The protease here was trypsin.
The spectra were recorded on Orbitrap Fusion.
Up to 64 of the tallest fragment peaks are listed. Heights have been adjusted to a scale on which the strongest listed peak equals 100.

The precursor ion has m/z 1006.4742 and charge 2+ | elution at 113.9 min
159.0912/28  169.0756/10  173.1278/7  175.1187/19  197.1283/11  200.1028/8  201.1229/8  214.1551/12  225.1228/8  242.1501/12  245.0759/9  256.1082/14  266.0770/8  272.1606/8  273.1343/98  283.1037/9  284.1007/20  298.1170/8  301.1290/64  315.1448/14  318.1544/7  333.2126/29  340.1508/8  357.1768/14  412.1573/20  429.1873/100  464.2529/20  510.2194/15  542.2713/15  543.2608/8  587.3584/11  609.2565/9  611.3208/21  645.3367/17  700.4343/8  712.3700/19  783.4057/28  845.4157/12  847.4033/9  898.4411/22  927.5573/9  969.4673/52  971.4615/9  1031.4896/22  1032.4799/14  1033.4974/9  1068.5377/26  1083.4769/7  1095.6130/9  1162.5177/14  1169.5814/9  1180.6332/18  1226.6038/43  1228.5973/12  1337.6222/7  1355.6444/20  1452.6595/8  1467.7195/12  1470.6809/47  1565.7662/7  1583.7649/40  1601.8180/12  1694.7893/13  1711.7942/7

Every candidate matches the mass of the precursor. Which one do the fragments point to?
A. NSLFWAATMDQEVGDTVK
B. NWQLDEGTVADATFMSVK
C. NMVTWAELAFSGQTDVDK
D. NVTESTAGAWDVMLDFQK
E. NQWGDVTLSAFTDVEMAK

(B)
A count of matched b and y ions gives 0 for A, 16 for B, 0 for C, 0 for D and 2 for E.

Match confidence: near certain
Matched peaks: 333.2126 is y3; 464.2529 is y4; 611.3208 is y5; 712.3700 is y6; 783.4057 is y7; 898.4411 is y8; 969.4673 is y9; 1068.5377 is y10; 1169.5814 is y11; 1226.6038 is y12; 1355.6444 is y13; 1470.6809 is y14; 1583.7649 is y15; 301.1290 is b2; 429.1873 is b3; 542.2713 is b4; 1337.6222 is y13-H2O; 1452.6595 is y14-H2O; 1565.7662 is y15-H2O; 1694.7893 is y16-NH3; 847.4033 is y16-H2O++; 284.1007 is b2-NH3; 412.1573 is b3-NH3; 273.1343 is a2; 173.1278 is int. TV-CO; 201.1229 is int. TV; 214.1551 is int. QL-CO; 242.1501 is int. QL; 245.0759 is int. DE; 272.1606 is int. TVA; 315.1448 is int. WQ; 357.1768 is int. QLD; 159.0912 is imm(W)